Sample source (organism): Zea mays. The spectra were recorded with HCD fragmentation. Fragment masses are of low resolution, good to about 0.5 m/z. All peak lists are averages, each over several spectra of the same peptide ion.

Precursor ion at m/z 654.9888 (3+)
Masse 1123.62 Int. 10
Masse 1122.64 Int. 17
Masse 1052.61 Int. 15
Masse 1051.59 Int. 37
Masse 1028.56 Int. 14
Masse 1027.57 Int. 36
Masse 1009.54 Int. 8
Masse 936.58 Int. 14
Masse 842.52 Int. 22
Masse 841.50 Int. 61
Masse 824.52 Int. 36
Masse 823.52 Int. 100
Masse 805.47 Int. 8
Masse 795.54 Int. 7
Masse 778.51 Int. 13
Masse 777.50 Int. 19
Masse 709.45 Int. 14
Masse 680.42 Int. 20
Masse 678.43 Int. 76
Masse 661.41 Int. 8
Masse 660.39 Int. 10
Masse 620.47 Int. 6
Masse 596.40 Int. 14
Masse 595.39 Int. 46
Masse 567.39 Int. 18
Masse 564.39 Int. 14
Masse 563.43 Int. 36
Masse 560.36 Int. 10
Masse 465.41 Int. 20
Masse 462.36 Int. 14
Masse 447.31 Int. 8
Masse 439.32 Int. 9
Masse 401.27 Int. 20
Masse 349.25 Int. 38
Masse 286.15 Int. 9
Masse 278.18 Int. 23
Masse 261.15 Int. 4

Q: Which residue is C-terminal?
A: Lysine, written K.

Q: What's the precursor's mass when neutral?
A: The m/z less the proton mass (1.00728), all multiplied by 3, is 1961.945 Da.

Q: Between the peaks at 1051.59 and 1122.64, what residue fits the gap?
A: They sit 71.05 apart, and that matches alanine (A) (residue mass 71.04).

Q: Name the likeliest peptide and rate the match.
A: KFDGFIDLDAYDTIAMK (99%)

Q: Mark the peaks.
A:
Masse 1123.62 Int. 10 [b10+ 13C]
Masse 1122.64 Int. 17 [b10+]
Masse 1052.61 Int. 15 [b9+ 13C]
Masse 1051.59 Int. 37 [b9+]
Masse 1028.56 Int. 14 [y9+ 13C]
Masse 1027.57 Int. 36 [y9+]
Masse 1009.54 Int. 8 [y9-H2O+]
Masse 936.58 Int. 14 [b8+]
Masse 842.52 Int. 22 [y7+ 13C]
Masse 841.50 Int. 61 [y7+]
Masse 824.52 Int. 36 [b7+ 13C]
Masse 823.52 Int. 100 [b7+]
Masse 805.47 Int. 8 [b7-H2O+]
Masse 795.54 Int. 7 [a7+]
Masse 778.51 Int. 13 [?]
Masse 777.50 Int. 19 [?]
Masse 709.45 Int. 14 [?]
Masse 680.42 Int. 20 [a6+]
Masse 678.43 Int. 76 [y6+]
Masse 661.41 Int. 8 [?]
Masse 660.39 Int. 10 [y6-H2O+]
Masse 620.47 Int. 6 [?]
Masse 596.40 Int. 14 [b5+ 13C]
Masse 595.39 Int. 46 [b5+]
Masse 567.39 Int. 18 [a5+]
Masse 564.39 Int. 14 [y5+ 13C]
Masse 563.43 Int. 36 [y5+]
Masse 560.36 Int. 10 [?]
Masse 465.41 Int. 20 [?]
Masse 462.36 Int. 14 [y4+]
Masse 447.31 Int. 8 [?]
Masse 439.32 Int. 9 [?]
Masse 401.27 Int. 20 [?]
Masse 349.25 Int. 38 [y3+]
Masse 286.15 Int. 9 [?]
Masse 278.18 Int. 23 [y2+]
Masse 261.15 Int. 4 [y2-NH3+]

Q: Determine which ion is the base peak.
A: m/z 823.52 represents b7+, namely the first 7 residues (KFDGFID), charge 1+.